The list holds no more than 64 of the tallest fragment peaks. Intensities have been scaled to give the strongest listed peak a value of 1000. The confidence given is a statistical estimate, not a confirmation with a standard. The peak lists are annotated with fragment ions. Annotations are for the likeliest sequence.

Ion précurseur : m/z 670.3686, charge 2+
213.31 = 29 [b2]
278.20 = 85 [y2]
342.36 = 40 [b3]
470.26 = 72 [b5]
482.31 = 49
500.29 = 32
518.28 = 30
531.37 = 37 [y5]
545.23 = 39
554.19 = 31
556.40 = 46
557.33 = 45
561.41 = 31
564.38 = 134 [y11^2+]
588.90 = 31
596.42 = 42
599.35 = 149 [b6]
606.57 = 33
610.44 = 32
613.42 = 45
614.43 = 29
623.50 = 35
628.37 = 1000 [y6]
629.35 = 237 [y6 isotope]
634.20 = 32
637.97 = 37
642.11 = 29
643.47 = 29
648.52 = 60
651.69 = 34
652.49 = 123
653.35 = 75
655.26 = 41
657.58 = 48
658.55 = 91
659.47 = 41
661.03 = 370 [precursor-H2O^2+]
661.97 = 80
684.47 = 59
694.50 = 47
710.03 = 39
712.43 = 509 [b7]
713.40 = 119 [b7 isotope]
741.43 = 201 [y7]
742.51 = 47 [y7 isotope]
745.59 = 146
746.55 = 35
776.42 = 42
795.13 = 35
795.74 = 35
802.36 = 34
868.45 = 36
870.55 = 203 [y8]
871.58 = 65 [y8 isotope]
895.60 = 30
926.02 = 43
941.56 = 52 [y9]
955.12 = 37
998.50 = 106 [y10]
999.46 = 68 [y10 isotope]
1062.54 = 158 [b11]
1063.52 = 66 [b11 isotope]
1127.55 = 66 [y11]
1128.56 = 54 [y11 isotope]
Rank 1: IVEGAELPPGVMK
Confidence: 99%
PTMs: none
Chemical formula: C60H102N14O18S
Calculated mass: 1338.7217 Da
Matched intensity: 67%
Bond coverage: 8 of 12
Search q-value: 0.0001
Measured neutral mass: 1338.723 Da
Order taken from the database: I1-V2, P9-V11, M12-K13

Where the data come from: The study's record names Bathymodiolus thermophilus and Bathymodiolus azoricus. Experimental condition: material: gill tissue. The protein sample was treated with trypsin for digestion. Fragment masses are of low resolution, good to about 0.5 m/z.